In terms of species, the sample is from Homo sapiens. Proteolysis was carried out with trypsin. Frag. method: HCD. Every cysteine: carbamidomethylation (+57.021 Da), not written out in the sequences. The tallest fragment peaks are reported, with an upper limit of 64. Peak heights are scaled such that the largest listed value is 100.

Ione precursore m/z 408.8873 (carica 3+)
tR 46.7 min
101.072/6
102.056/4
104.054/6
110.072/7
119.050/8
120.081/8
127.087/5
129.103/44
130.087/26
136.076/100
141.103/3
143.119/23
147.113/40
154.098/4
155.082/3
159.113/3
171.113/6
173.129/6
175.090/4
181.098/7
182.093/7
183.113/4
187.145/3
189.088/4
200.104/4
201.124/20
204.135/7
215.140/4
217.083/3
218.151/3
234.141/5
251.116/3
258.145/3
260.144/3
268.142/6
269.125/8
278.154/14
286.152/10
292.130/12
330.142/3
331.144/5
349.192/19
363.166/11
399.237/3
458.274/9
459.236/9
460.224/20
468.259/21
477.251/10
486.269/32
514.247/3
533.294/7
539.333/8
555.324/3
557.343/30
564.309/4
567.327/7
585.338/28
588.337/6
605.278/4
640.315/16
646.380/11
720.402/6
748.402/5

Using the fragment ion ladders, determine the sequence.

The precursor, m/z 408.8873 with charge state 3+, has neutral mass 1223.640 Da.

In the y series, reading runs from the C-terminus and begins at water plus a proton (19.018):
y1 147.113: +128.095 = K
y2 278.154: +131.041 = M
y3 349.192: +71.038 = A
y4 477.251: +128.059 = Q
y5 640.315: +163.064 = Y
From the last y ion to the intact peptide (MH+): 584.33 = unidentified residues

Start at 1.007 (a proton) and follow the b series from the N-terminus:
b2 286.152: +285.145 = a gap that could be E + R, or V + W
b3 399.237: +113.085 = L/I
b4 486.269: +87.032 = S
b5 585.338: +99.069 = V
b6 748.402: +163.064 = Y

So far the sequence reads [285.145]LSVYQAMK, with masses in place of the unread parts. Each L may be isoleucine.

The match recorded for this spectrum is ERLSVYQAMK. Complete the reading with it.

285.145 = ER (calculated 285.144)
Calculated mass 1223.633 Da; observed 1223.640 Da.

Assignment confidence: 0.99
Identified fragments: [(147.113, "y1"), (278.154, "y2"), (349.192, "y3"), (477.251, "y4"), (640.315, "y5"), (286.152, "b2"), (399.237, "b3"), (486.269, "b4"), (585.338, "b5"), (748.402, "b6"), (129.103, "y1-H2O"), (130.087, "y1-NH3"), (260.144, "y2-H2O"), (460.224, "y4-NH3"), (268.142, "b2-H2O"), (269.125, "b2-NH3"), (468.259, "b4-H2O"), (567.327, "b5-H2O"), (102.056, "a1"), (458.274, "a4"), (557.343, "a5"), (720.402, "a6"), (173.129, "internal-LS-CO"), (183.113, "internal-LS-H2O"), (200.104, "internal-QA"), (201.124, "internal-LS"), (292.130, "internal-YQ"), (331.144, "internal-QAM"), (363.166, "internal-YQA"), (101.072, "Imm-Q"), (104.054, "Imm-M"), (136.076, "Imm-Y")]